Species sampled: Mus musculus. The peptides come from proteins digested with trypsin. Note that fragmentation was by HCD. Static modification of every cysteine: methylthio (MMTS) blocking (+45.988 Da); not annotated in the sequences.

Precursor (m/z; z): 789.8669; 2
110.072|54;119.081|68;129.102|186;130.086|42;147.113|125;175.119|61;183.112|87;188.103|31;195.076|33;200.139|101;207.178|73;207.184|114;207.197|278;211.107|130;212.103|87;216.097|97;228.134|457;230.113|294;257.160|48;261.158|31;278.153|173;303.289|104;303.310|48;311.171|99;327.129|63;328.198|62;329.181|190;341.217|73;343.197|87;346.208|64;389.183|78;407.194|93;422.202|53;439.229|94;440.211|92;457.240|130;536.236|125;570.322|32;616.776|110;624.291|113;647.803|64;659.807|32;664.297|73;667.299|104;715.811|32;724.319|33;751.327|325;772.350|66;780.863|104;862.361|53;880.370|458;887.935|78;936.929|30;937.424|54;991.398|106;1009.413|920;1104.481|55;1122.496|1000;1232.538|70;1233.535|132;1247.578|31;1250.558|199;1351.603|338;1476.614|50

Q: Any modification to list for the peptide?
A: No, none to report.

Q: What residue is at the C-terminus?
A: K, that is, lysine.

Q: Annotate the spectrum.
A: {"y1": 147.113, "y2": 278.153, "y3": 407.194, "y4": 536.236, "y5": 664.297, "y6": 751.327, "y7": 880.370, "y8": 1009.413, "y9": 1122.496, "y10": 1250.558, "y11": 1351.603, "b2": 228.134, "b3": 329.181, "b4": 457.240, "b5": 570.322, "y1-H2O": 129.102, "y1-NH3": 130.086, "y3-H2O": 389.183, "y7-H2O": 862.361, "y8-H2O": 991.398, "y9-H2O": 1104.481, "y10-H2O": 1232.538, "y10-NH3": 1233.535, "y10-H2O^2+": 616.776, "y11-H2O^2+": 667.299, "y12-H2O^2+": 724.319, "b2-NH3": 211.107, "b3-H2O": 311.171, "b4-H2O": 439.229, "b4-NH3": 440.211, "a2": 200.139, "p-H2O^2+": 780.863, "int(NT-CO)": 188.103, "int(TQ-H2O)": 212.103, "int(NT)": 216.097, "int(TQ)": 230.113, "int(TQL)": 343.197}

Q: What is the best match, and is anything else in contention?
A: LNTQLEESQEEMK (near certain)

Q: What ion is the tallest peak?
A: m/z 1122.496, ion y9, the last 9 residues (LEESQEEMK), charge 1+.

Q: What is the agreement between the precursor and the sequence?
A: Theory gives m/z 789.8694; the error is then -3.2 ppm.